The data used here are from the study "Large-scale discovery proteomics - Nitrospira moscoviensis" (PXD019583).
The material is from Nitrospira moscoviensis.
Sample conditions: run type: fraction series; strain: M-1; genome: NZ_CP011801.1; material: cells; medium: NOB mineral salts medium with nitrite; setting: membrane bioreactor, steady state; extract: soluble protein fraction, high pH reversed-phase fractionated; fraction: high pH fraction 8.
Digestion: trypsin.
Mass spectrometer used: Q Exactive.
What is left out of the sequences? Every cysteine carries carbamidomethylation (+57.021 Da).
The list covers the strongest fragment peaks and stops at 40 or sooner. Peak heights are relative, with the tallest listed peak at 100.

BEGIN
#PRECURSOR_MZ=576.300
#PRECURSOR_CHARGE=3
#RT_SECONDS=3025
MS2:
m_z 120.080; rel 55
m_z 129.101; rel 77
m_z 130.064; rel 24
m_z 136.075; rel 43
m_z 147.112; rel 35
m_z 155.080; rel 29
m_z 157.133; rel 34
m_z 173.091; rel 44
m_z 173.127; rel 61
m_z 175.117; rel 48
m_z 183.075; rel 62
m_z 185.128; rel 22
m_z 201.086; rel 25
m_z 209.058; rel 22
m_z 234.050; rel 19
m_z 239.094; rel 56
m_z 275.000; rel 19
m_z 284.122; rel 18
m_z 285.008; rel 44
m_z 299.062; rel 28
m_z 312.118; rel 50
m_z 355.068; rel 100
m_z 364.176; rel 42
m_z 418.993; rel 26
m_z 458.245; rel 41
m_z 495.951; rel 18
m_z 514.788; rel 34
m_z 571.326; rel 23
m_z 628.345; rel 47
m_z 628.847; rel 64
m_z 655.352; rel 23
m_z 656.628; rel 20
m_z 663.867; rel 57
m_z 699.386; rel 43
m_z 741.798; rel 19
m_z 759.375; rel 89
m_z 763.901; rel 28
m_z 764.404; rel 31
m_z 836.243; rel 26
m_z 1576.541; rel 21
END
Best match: EAEAANLIRPEAVGMR
Est. probability: 0.99
PTMs: none
Elemental formula: C72H123N23O24S
Calculated monoisotopic mass: 1725.8832 Da
Matched intensity: 45%
Bonds covered: 9 of 15
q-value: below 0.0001
Protein: NADH-quinone oxidoreductase subunit F (nuoF, A0A0K2G7R9)
Location: 419-434
Protein's organism: Nitrospira moscoviensis
Residues the ladder does not order: E1-A2, P10-M15
Annotated peaks: [(759.375, "y7+"), (628.847, "y11++ isotope"), (183.075, "b2-H2O+"), (663.867, "y12++"), (312.118, "b3-H2O+"), (175.117, "y1+"), (628.345, "y11++"), (173.091, "a2+"), (699.386, "y13++"), (458.245, "y8++"), (514.788, "y9++"), (764.404, "y14++ isotope"), (763.901, "y14++"), (201.086, "b2+"), (571.326, "y10++"), (655.352, "y12-NH3++")]